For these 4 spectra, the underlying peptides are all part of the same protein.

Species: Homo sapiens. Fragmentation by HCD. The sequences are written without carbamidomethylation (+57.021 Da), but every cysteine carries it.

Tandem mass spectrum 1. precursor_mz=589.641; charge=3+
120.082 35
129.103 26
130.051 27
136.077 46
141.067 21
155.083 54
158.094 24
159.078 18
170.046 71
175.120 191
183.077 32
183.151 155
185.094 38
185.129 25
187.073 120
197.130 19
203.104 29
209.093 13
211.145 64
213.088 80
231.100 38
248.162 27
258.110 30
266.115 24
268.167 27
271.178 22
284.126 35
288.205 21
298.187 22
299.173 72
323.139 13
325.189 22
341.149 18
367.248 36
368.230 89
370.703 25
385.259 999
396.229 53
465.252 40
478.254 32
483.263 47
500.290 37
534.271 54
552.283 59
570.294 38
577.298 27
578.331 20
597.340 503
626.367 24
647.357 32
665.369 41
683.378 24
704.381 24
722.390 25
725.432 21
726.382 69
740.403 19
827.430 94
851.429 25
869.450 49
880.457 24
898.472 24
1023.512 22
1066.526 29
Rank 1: PLGGASSLGEATEPDPLR
Confidence in the match: 99%
Assigned peaks: internal AS-18 141.07; y1-17 158.09; internal AS 159.08; y1 175.12; a2 183.15; internal PD-28 185.09; internal GE 187.07; internal TE-28 203.10; b2 211.15; internal PD 213.09; internal TE 231.10; internal GEA 258.11; b3 268.17; y2-17 271.18; y2 288.21; y5(2+) 299.17; b4 325.19; y3-18 367.25; y3-17 368.23; y3 385.26; b5 396.23; b6-18 465.25; b6 483.26; y4 500.29; b7-18 552.28; b7 570.29; y5 597.34; b8-18 665.37; b8 683.38; b9-18 722.39; y6 726.38; b9 740.40; y7 827.43; b10-18 851.43; b10 869.45; y8-18 880.46; y8 898.47; b12-18 1023.51; y10-18 1066.53

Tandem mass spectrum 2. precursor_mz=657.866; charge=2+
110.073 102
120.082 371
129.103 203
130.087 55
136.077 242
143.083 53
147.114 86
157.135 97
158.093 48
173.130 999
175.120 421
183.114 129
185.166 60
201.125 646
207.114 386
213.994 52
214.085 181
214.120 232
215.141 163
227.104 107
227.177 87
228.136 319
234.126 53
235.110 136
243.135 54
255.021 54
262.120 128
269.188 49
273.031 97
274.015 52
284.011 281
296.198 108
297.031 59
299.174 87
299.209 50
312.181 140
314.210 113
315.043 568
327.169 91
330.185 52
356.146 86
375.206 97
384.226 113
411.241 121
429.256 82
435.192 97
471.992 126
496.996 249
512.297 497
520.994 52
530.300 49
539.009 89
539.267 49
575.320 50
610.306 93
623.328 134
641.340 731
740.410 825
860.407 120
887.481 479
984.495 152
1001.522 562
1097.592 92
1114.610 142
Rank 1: SLLNFVETVHR
Confidence in the match: 99%
Assigned peaks: imm H 110.07; imm F 120.08; y1-17 158.09; a2 173.13; y1 175.12; b2-18 183.11; b2 201.13; internal LL 227.18; internal LN 228.14; internal NF-28 234.13; internal NF 262.12; b3-18 296.20; y2 312.18; b3 314.21; internal LNF 375.21; y4 512.30; b5 575.32; y5-18 623.33; y5 641.34; y6 740.41; y7 887.48; y8-17 984.50; y8 1001.52; y9-17 1097.59; y9 1114.61

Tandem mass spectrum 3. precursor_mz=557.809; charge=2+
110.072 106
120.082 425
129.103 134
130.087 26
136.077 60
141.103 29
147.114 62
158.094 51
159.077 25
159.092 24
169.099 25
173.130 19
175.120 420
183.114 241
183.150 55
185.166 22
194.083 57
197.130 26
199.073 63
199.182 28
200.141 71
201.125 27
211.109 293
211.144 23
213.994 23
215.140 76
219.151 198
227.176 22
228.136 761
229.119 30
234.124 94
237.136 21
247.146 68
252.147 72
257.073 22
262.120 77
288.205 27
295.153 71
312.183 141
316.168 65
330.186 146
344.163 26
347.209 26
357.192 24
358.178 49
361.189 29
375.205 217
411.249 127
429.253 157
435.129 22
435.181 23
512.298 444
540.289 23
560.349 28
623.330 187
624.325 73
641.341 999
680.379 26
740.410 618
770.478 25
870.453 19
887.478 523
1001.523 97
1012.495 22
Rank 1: LNFVETVHR
Confidence in the match: 99%
Assigned peaks: imm H 110.07; imm F 120.08; y1-17 158.09; internal TV-28 173.13; y1 175.12; internal TV-18 183.11; a2 200.14; internal TV 201.13; b2-17 211.11; internal FV-28 219.15; b2 228.14; internal VE 229.12; internal NF-28 234.12; internal VH 237.14; internal FV 247.15; internal NF 262.12; y2-17 295.15; y2 312.18; a3 347.21; b3-18 357.19; b3-17 358.18; internal NFV 361.19; b3 375.21; y3 411.25; y4 512.30; y5-18 623.33; y5 641.34; y6 740.41; y7-17 870.45; y7 887.48; y8 1001.52

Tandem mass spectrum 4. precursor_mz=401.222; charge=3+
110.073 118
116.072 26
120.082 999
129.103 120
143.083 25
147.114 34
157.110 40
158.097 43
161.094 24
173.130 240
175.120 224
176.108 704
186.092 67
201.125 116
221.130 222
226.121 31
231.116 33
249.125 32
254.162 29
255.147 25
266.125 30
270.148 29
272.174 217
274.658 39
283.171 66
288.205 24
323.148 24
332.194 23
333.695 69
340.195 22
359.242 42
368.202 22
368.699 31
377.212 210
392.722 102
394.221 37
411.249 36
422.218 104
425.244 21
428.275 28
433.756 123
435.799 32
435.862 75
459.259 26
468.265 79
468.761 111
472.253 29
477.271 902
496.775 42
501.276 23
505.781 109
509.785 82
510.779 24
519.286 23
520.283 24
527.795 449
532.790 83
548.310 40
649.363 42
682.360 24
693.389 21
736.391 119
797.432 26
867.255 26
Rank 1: FTSLSTHRPR
Confidence in the match: 99%
Assigned peaks: imm H 110.07; imm F 120.08; y1-18 157.11; internal SL-28 173.13; y1 175.12; internal SL 201.13; a2 221.13; b2-18 231.12; b2 249.13; y2-18 254.16; y2-17 255.15; y2 272.17; y4-17(2+) 274.66; y4(2+) 283.17; y5(2+) 333.70; y6-17(2+) 368.70; y6(2+) 377.21; y3-17 411.25; y7-17(2+) 425.24; y3 428.28; y7(2+) 433.76; y8-18(2+) 468.27; y8-17(2+) 468.76; y8(2+) 477.27; y9-17(2+) 519.29; y9(2+) 527.80; y4-17 548.31; y5-17 649.36; y6-17 736.39

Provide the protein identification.
Carboxypeptidase Z (CPZ, Q66K79).

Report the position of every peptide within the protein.
SLLNFVETVHR (494-504), LNFVETVHR (496-504), PLGGASSLGEATEPDPLR (603-620), FTSLSTHRPR (638-647).

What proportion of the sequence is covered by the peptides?
6% of the sequence (39 out of 652 residues).